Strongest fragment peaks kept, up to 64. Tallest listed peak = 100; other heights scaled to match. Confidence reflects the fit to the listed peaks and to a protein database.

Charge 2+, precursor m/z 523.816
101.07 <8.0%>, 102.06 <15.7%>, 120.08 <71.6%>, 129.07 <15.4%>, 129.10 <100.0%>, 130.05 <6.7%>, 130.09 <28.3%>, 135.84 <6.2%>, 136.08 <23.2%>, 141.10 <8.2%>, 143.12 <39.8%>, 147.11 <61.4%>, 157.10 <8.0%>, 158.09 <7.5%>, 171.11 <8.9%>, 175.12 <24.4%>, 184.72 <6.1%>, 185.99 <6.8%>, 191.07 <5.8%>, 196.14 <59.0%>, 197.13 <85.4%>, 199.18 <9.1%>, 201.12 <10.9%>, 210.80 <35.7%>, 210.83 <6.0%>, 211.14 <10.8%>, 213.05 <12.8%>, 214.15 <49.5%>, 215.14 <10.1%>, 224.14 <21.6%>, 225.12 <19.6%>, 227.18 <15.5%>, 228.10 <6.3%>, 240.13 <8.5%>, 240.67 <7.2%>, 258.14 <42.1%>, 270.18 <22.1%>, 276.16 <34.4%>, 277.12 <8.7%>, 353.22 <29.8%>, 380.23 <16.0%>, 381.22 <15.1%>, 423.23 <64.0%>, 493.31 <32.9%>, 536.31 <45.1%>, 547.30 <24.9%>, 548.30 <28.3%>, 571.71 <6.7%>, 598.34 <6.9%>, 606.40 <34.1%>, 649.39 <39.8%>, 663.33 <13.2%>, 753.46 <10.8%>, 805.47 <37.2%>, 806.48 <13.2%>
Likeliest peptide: QLGVILFEK [0.99]
Mods: none
Cleavages seen: 5 of 8
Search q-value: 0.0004
Protein's organism: Bacillus subtilis
Precursor neutral mass: 1045.617 Da
Explained peaks: 101.07 is a1 | 102.06 is E immonium | 120.08 is F immonium | 129.10 is y1-18 | 130.09 is y1-17 | 143.12 is LG-28 internal | 147.11 is y1 | 157.10 is GV internal | 171.11 is LG internal | 199.18 is IL-28 internal | 214.15 is a2 | 224.14 is b2-18 | 225.12 is b2-17 | 227.18 is IL internal | 258.14 is y2-18 | 270.18 is LGV internal | 276.16 is y2 | 277.12 is FE internal | 380.23 is b4-18 | 381.22 is b4-17 | 423.23 is y3 | 493.31 is b5-18 | 536.31 is y4 | 606.40 is b6-18 | 649.39 is y5 | 753.46 is b7-18

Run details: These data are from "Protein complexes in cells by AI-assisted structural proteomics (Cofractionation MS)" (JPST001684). Origin (species): Bacillus subtilis subsp. subtilis str. 168. Recorded for this sample: strain: 168. Protease: trypsin. The mass spectrometer was Q Exactive.